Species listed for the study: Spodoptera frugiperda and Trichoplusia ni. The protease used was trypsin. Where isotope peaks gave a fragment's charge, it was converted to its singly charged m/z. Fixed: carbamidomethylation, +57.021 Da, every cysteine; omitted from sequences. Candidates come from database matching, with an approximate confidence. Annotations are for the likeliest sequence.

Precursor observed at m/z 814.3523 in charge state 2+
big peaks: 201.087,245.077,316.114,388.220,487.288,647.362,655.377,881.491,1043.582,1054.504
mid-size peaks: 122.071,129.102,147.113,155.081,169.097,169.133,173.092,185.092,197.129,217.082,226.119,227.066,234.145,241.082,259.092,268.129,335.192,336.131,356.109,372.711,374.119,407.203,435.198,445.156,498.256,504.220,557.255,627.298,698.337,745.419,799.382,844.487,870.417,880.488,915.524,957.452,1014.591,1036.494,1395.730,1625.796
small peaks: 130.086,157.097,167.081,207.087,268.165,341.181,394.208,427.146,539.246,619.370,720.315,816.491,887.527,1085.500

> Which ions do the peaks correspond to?
129.102  y1-H2O
130.086  y1-NH3
147.113  y1
173.092  a2
201.087  b2
234.145  y2
316.114  b3
335.192  y3
356.109  internal EDE-H2O
374.119  internal EDE
427.146  b4-H2O
445.156  b4
498.256  y4
557.255  internal PSATAE
627.298  y5
698.337  y6
799.382  y7
870.417  y8
957.452  y9
1036.494  y10-H2O
1054.504  y10

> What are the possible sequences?
AEDEEPSATAEYTSK [99%]

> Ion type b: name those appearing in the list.
b2, b3 and b4.

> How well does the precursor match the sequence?
That is an error of +0.2 ppm, since the calculated m/z is 814.3521.

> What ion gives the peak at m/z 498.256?
Peak at m/z 498.256, assigned y4: the last 4 residues (YTSK), charge 1+.